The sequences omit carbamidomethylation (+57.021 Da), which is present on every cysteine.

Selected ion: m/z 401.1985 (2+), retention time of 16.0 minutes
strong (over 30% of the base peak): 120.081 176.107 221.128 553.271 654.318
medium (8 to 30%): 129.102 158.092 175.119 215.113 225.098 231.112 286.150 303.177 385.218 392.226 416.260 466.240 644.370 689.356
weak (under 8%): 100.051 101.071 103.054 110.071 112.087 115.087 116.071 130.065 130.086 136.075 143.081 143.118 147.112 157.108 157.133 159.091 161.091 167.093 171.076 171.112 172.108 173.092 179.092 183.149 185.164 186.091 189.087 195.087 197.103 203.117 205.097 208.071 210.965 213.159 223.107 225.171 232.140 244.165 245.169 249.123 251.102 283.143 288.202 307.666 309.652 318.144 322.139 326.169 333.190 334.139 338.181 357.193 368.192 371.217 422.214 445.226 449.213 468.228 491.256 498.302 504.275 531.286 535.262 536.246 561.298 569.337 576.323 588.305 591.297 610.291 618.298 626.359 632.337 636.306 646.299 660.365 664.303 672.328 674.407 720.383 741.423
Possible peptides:
1) FTSYAGR - 0.99
Precursor error: +0.9 ppm; Share of listed intensity explained: 56%; Bonds covered: 6 of 6; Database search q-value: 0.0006; Neutral mass: 800.382 Da
Ions assigned:
ion	m/z
imm R-NH3	112.087
imm F	120.081
imm Y	136.075
y1-H2O	157.108
y1-NH3	158.092
int TS-CO	161.091
int TS-H2O	171.076
y1	175.119
int TS	189.087
y2-NH3	215.113
a2	221.128
int SY-CO	223.107
b2-H2O	231.112
y2	232.140
b2	249.123
int SY	251.102
y3-NH3	286.150
y3	303.177
b3-H2O	318.144
int SYA	322.139
y4-NH3	449.213
y4	466.240
y5-H2O	535.262
y5-NH3	536.246
y5	553.271
y6-H2O	636.306
y6	654.318

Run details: The sample originates from Actinia fragacea. Conditions of this sample: material: nematocysts; extract: SDT buffer protein extract, trypsin digest. Proteins were subjected to digestion with trypsin. Spectra from Q Exactive HF.